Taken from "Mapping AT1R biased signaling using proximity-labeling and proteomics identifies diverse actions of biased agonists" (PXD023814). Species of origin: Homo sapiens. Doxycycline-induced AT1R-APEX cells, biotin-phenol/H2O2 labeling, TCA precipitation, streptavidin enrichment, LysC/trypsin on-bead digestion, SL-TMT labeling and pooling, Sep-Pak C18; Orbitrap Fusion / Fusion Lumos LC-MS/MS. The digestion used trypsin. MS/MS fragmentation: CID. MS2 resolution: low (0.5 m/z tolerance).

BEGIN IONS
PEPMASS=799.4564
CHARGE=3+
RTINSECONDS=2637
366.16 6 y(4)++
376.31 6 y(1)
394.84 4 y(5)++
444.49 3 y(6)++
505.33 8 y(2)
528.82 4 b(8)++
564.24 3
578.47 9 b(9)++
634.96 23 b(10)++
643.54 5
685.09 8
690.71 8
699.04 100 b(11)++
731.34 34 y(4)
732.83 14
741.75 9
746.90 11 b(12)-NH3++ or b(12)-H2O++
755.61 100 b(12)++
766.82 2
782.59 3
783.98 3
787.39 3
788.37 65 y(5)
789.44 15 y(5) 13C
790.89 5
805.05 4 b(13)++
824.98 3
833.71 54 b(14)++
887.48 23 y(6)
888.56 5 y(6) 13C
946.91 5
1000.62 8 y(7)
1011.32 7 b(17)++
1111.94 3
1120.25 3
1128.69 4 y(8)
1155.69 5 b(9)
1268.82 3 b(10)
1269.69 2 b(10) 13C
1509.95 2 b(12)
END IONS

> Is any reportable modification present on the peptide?
Yes: a TMT 6/10/11-plex tag on the N-terminus and a TMT 6/10/11-plex tag on K18.

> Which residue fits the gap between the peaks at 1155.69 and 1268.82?
The spacing comes out at 113.13. That corresponds to leucine or isoleucine (L/I), residue mass 113.08.

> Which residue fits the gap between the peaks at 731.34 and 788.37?
Here the gap is 57.03, a match for glycine (G) with its residue mass of 57.02.

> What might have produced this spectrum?
[TMT6plex]-RELAENGGVLQLVGPEEK[TMT6plex], near certain